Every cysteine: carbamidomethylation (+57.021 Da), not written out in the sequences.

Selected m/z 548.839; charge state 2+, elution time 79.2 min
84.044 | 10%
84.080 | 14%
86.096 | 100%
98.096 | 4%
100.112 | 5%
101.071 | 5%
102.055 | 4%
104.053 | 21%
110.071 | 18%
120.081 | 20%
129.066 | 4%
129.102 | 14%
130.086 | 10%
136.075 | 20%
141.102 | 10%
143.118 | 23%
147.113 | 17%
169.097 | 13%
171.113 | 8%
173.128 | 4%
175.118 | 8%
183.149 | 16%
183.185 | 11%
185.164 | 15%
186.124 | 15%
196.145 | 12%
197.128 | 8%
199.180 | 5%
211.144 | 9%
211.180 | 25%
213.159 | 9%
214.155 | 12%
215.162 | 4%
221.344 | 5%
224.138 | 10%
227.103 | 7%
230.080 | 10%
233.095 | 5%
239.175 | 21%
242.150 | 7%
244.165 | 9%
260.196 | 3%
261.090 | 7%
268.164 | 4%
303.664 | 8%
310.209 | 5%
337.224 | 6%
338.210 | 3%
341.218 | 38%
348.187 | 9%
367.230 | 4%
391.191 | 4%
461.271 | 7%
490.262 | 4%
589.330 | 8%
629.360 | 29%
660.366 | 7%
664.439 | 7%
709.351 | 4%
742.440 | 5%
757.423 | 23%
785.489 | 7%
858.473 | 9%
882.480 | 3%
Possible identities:
- QLILPALGSGK: 99%
Mods: none | Molecular formula: C50H89N13O14 | Bonds covered: 6 of 10 | From protein: Pseudouridylate synthase RPUSD4, mitochondrial (RPUSD4, Q96CM3) | Protein's organism: Homo sapiens | Observed mass: 1095.663 Da | Residues whose order the peaks leave open: Q1-L2, P5-A6, G8-G10
Ions assigned:
84.044 | 10% "Imm-Q-NH3"
84.080 | 14% "Imm-K-NH3"
86.096 | 100% "Imm-L/I"
98.096 | 4% "?"
100.112 | 5% "?"
101.071 | 5% "a1"
102.055 | 4% "?"
104.053 | 21% "?"
110.071 | 18% "?"
120.081 | 20% "?"
129.066 | 4% "?"
129.102 | 14% "y1-H2O"
130.086 | 10% "y1-NH3"
136.075 | 20% "?"
141.102 | 10% "?"
143.118 | 23% "?"
147.113 | 17% "y1"
169.097 | 13% "?"
171.113 | 8% "?"
173.128 | 4% "?"
175.118 | 8% "?"
183.149 | 16% "?"
183.185 | 11% "?"
185.164 | 15% "?"
186.124 | 15% "y2-H2O"
196.145 | 12% "?"
197.128 | 8% "?"
199.180 | 5% "?"
211.144 | 9% "?"
211.180 | 25% "?"
213.159 | 9% "?"
214.155 | 12% "a2"
215.162 | 4% "?"
221.344 | 5% "?"
224.138 | 10% "b2-H2O"
227.103 | 7% "?"
230.080 | 10% "?"
233.095 | 5% "?"
239.175 | 21% "?"
242.150 | 7% "b2"
244.165 | 9% "?"
260.196 | 3% "?"
261.090 | 7% "?"
268.164 | 4% "?"
303.664 | 8% "?"
310.209 | 5% "?"
337.224 | 6% "b3-H2O"
338.210 | 3% "b3-NH3"
341.218 | 38% "?"
348.187 | 9% "y4"
367.230 | 4% "?"
391.191 | 4% "?"
461.271 | 7% "y5"
490.262 | 4% "?"
589.330 | 8% "?"
629.360 | 29% "y7"
660.366 | 7% "?"
664.439 | 7% "?"
709.351 | 4% "?"
742.440 | 5% "y8"
757.423 | 23% "?"
785.489 | 7% "?"
858.473 | 9% "?"
882.480 | 3% "?"

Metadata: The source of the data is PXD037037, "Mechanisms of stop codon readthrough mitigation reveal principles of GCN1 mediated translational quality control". Species in the dataset: Caenorhabditis elegans and Homo sapiens. Proteins were cut into peptides with trypsin. Fragment spectra were generated by HCD and measured on Q Exactive HF.